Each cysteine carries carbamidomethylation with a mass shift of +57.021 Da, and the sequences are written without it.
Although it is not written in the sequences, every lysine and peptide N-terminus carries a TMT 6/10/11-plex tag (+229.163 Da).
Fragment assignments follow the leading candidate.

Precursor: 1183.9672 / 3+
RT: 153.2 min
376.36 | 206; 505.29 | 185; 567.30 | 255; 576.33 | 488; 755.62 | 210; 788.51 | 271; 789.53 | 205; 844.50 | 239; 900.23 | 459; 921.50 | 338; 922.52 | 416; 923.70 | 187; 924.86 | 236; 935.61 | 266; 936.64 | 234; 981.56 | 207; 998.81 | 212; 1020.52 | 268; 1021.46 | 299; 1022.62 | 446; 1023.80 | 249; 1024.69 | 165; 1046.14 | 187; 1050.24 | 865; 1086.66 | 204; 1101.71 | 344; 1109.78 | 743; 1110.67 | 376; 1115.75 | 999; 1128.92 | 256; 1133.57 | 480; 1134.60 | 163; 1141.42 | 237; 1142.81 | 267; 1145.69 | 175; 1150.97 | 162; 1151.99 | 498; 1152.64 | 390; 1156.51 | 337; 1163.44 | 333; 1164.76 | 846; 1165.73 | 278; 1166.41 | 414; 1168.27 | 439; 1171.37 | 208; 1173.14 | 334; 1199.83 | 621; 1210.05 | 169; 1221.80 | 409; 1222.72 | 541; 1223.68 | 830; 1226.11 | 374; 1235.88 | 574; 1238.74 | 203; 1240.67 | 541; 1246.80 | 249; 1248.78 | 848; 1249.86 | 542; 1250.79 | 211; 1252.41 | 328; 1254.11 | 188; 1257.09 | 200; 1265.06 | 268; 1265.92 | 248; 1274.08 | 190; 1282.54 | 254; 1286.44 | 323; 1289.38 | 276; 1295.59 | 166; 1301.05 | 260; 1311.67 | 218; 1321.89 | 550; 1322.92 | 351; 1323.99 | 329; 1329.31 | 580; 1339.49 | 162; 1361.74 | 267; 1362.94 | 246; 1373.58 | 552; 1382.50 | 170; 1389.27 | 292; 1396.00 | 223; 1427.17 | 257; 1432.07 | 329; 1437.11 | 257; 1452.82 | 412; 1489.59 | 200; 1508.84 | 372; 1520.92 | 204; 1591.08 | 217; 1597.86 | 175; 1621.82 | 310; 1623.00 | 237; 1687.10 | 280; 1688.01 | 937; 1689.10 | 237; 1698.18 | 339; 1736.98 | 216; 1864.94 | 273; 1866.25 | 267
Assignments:
y1 +K	376.36
y2 +E	505.29
y3 +A	576.33
y5 +VL	788.51
y6 +F	935.61
y7 +S	1022.62
y8 +S	1109.78
y9 +L	1222.72
y10 +V	1321.89
y11 +M	1452.82
y13 +PH	1687.10
y16++ +LNQ	1021.46
y18++ +LF	1151.99
b6	921.50
b7 +V	1020.52
b8 +L	1133.57
b10 +DL	1361.74
b11 +F	1508.84
b12 +L	1621.82
b18++	1164.76
y18-H2O++	1142.81
y7 isotope	1023.80
y8 isotope	1110.67
b8 isotope	1134.60
y10 isotope	1322.92
b10 isotope	1362.94
b12 isotope	1623.00
Proposed peptide: MASCLEVLDLFLNQPHMVLSSFVLAEK
Est. probability: 99%
Mods: only the fixed ones
Calculated monoisotopic mass: 3548.8851 Da
Mass error: -1.5 ppm
Intensity explained: 29%
Bonds covered: 18 of 26
Source protein: Fatty acid synthase (FASN, P49327)
Protein positions: 2088-2114
Neutral mass: 3548.880 Da

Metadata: Organism: Homo sapiens. The proteins had been digested by trypsin. Instrument: Orbitrap Fusion; fragmentation: CID. Low-resolution MS/MS; allow 0.5 m/z on fragment masses.